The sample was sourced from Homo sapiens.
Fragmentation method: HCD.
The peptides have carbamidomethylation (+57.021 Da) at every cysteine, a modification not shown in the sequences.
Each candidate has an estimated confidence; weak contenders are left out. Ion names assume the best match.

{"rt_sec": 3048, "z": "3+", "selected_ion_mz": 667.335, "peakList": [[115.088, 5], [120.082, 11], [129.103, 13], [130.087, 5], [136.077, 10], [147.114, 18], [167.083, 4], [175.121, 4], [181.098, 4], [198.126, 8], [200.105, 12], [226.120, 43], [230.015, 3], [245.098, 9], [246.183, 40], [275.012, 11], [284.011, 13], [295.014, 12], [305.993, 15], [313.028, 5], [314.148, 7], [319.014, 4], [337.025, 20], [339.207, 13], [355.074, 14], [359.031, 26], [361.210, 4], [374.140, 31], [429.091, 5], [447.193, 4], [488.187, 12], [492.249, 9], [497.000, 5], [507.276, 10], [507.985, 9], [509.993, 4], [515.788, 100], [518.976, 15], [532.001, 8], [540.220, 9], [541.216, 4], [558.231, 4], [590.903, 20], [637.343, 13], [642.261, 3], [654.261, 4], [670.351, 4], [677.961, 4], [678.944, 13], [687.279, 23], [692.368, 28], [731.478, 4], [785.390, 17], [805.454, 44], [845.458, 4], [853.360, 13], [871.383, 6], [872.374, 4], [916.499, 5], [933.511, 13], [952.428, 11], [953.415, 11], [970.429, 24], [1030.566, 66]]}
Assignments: 147.114 [y1+] | 246.183 [y2+] | 361.210 [y3+] | 492.249 [y4+] | 692.368 [y6+] | 805.454 [y7+] | 933.511 [y8+] | 1030.566 [y9+] | 515.788 [y9++] | 200.105 [b2+] | 314.148 [b3+] | 558.231 [b5+] | 687.279 [b6+] | 970.429 [b9+] | 129.103 [y1-H2O+] | 130.087 [y1-NH3+] | 507.276 [y9-NH3++] | 540.220 [b5-H2O+] | 541.216 [b5-NH3+] | 853.360 [b8-H2O+] | 952.428 [b9-H2O+] | 953.415 [b9-NH3+] | 198.126 [internal-PQ-CO] | 226.120 [internal-PQ] | 245.098 [internal-PM(ox)] | 339.207 [internal-PQL] | 374.140 [internal-PM(ox)E] | 447.193 [internal-SLMD] | 488.187 [internal-NPM(ox)E]
Putative IDs:
1. AQNPM(ox)EPSVPQLSLMDVK | 99%
Modified residues: oxidation on M5
Molecular formula: C85H142N22O29S2
Calculated mass: 1998.9754 Da
Organism: Homo sapiens
Neutral mass: 1998.983 Da
Order not fixed by the main ion series: A1-Q2, P4-M5, P7-V9, S13-L14